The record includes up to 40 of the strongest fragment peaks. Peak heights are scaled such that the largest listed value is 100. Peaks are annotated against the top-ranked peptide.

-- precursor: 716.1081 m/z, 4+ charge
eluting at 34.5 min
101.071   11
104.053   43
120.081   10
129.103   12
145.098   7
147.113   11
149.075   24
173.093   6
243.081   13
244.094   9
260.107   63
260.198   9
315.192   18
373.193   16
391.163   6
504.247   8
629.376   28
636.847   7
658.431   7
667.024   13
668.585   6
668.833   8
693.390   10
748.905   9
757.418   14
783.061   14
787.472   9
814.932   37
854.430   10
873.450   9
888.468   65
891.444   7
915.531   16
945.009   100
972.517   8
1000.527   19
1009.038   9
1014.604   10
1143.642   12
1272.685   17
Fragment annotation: 147.113 [y(1) +K], 629.376 [y(6)], 315.192 [y(6)++], 873.450 [y(8) +ED], 972.517 [y(9) +V], 1009.038 [y(18)++], 783.061 [y(21)+++ +SNE], 854.430 [y(23)+++ +DV], 173.093 [b(2) +AT], 129.103 [y(1)-H2O], 145.098 [a(2)], 101.071 [Q immonium], 104.053 [M immonium]
First choice: ATQDVSNEMIREISSDIVEDPRTGAK
How sure: 0.90
Alternatives: none
Monoisotopic mass: 2860.3873 Da
Precursor mass error: +5.6 ppm
Intensity explained: 26%
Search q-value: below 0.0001
Protein: DNA-directed RNA polymerase subunit beta' (rpoC, Q727C6)
Protein positions: 683-708
Organism: Nitratidesulfovibrio vulgaris
Order not fixed by the main ion series: A1-T2, D4-V5, S6-E8, M9-I17, E19-D20, P21-A25
Probably mixed in: MQLFDQLEEVQEKNGVIK/3 at m/z 716.71, with 260.107 [b(2)], 260.198 [y(2)], 373.193 [b(3)], 658.431 [y(6)], 787.472 [y(7)], 915.531 [y(8)], 1014.604 [y(9)], 1143.642 [y(10)], 1272.685 [y(11)]

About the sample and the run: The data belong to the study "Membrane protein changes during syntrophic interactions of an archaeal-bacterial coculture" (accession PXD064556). Species listed for the study: Nitratidesulfovibrio vulgaris str. Hildenborough and Methanococcus maripaludis S2. Conditions of this sample: material: whole cells; medium: CCMA medium, anaerobic, 37 °C; time: stationary phase. The proteins were cleaved with trypsin. Setup: Orbitrap Exploris 480, HCD.